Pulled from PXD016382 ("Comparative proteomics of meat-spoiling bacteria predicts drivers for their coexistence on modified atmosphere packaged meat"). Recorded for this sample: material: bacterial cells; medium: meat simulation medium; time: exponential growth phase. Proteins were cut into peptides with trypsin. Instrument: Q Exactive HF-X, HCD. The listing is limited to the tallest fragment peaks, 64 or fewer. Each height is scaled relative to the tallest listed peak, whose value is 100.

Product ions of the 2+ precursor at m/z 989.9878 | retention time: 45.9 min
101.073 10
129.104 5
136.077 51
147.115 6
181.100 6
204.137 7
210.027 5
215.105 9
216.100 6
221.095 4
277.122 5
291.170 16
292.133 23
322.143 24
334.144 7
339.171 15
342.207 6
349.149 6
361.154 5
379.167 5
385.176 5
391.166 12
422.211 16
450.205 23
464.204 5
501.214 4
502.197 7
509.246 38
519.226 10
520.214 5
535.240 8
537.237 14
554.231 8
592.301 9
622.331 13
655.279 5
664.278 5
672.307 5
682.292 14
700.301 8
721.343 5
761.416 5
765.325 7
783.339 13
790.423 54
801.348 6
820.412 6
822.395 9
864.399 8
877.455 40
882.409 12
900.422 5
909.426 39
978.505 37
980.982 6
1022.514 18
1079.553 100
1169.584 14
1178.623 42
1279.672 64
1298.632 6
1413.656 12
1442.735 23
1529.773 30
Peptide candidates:
- TGYQSYTVTTSPALSMSGK, very strong, 99%
Mods: none; Molecular formula: C85H135N21O31S; Error: +13.0 ppm; Bond coverage: 15 of 18; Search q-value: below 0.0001; Observed mass: 1977.961 Da
Annotation: 147.12 y(1) +K | 204.14 y(2) +G | 291.17 y(3) +S | 422.21 y(4) +M | 509.25 y(5) +S | 622.33 y(6) +L | 790.42 y(8) +PA | 877.46 y(9) +S | 978.51 y(10) +T | 1079.55 y(11) +T | 1178.62 y(12) +V | 1279.67 y(13) +T | 1442.74 y(14) +Y | 1529.77 y(15) +S | 322.14 b(3) +TGY | 450.21 b(4) +Q | 537.24 b(5) +S | 700.30 b(6) +Y | 801.35 b(7) +T | 900.42 b(8) +V | 129.10 y(1)-H2O | 820.41 y(16)-H2O^2+ | 519.23 b(5)-H2O | 520.21 b(5)-NH3 | 682.29 b(6)-H2O | 783.34 b(7)-H2O | 882.41 b(8)-H2O | 672.31 a(6) | 980.98 prec-H2O^2+ | 216.10 int QS | 221.10 int GY | 292.13 int YQ | 361.15 int YQS-H2O | 379.17 int YQS | 101.07 immonium Q | 136.08 immonium Y
Probably co-isolated: VDTSYDEFISTESTQEK (2+), giving 215.11 b(2) | 592.30 y(5) | 721.34 y(6) | 822.40 y(7) | 909.43 y(8) | 1022.51 y(9) | 1169.58 y(10) | 1298.63 y(11) | 1413.66 y(12)